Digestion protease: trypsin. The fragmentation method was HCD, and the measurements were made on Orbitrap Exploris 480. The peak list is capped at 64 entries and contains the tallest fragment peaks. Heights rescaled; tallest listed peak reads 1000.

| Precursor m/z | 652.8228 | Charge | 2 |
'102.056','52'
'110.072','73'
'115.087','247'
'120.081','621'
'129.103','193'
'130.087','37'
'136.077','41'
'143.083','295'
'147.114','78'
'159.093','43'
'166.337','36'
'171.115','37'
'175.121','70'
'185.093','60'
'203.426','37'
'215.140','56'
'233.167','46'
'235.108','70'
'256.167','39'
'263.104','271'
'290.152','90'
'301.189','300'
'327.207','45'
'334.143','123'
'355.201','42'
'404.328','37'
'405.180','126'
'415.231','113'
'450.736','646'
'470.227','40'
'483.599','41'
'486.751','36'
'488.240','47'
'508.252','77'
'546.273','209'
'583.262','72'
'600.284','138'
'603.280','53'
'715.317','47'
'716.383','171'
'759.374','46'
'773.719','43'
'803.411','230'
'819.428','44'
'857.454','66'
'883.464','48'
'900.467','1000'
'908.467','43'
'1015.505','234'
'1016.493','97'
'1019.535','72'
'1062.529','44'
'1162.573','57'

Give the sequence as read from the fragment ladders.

Charge 2+ and m/z 652.8228 put the neutral mass of the precursor at 1303.631 Da.

y ladder as read from the C-terminus, with water plus a proton (19.018) as the base:
y1 147.114: +128.096 = K
y3 301.189: +154.075 = a mass that would fit G + P
y4 415.231: +114.042 = N
y5 546.273: +131.042 = M
y7 716.383: +170.110 = a mass that would fit A + V, or G + L/I
y8 803.411: +87.028 = S
y9 900.467: +97.056 = P
y10 1015.505: +115.038 = D
y11 1162.573: +147.068 = F
How far from the last y ion to MH+? 142.07 = a gap consistent with A + A

b series, reading in from the N-terminus, initial value a proton (1.007):
b2 143.083: +142.076 = a gap consistent with A + A
b3 290.152: +147.069 = F
b4 405.180: +115.028 = D
b ion 759.374: +354.194 = an unresolved gap

These steps get as far as <gap 142.076>FDPS<gap 170.110>MN<gap 154.075>K, leaving the gaps open.

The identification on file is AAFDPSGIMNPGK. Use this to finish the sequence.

- AA: calculated 142.074, observed 142.076
- GI: calculated 170.106, observed 170.110
- PG: calculated 154.074, observed 154.075
The whole peptide comes to 1303.623 Da, against 1303.631 measured.

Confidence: 99%
Fragment matches:
mz,ion
900.467,y9
450.736,y9^2+
120.081,F immonium
301.189,y3
143.083,b2
263.104,int(FD)
115.087,a2
1015.505,y10
803.411,y8
546.273,y5
129.103,y1-H2O
716.383,y7
600.284,int(PSGIMN)
405.180,b4
334.143,int(AFD)
415.231,y4
290.152,b3
147.114,y1
508.252,y10^2+
235.108,int(FD-CO)
185.093,int(PS)
1162.573,y11
759.374,b8
355.201,int(PSGI)
130.087,y1-NH3
171.115,int(GI)